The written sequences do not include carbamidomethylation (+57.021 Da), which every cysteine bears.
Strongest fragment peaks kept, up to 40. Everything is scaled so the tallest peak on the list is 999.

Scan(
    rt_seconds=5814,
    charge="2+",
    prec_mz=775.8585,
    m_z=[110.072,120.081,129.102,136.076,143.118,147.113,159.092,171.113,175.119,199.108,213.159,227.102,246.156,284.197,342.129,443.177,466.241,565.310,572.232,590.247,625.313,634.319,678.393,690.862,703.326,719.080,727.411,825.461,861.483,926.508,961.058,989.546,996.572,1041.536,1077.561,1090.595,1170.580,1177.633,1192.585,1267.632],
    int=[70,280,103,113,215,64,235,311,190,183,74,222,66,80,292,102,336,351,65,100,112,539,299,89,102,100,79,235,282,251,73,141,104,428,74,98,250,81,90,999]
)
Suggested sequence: DGWDSEPFTLVER
Estimated probability: 0.80
Precursor neutral mass: 1549.702 Da
Assigned peaks: imm F (120.081); imm W (159.092); y1 (175.119); y7 (861.483); y9 (1077.561); y10 (1192.585)

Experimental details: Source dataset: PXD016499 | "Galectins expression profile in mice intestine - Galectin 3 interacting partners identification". Organism: Mus musculus. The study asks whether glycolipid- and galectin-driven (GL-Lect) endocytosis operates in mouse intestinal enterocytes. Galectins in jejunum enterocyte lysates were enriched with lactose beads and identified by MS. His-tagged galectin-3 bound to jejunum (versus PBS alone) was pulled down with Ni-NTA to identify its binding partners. The sample: strain: C57BL/6; material: jejunum enterocytes. Protein cleavage by trypsin. Dissociation method: HCD.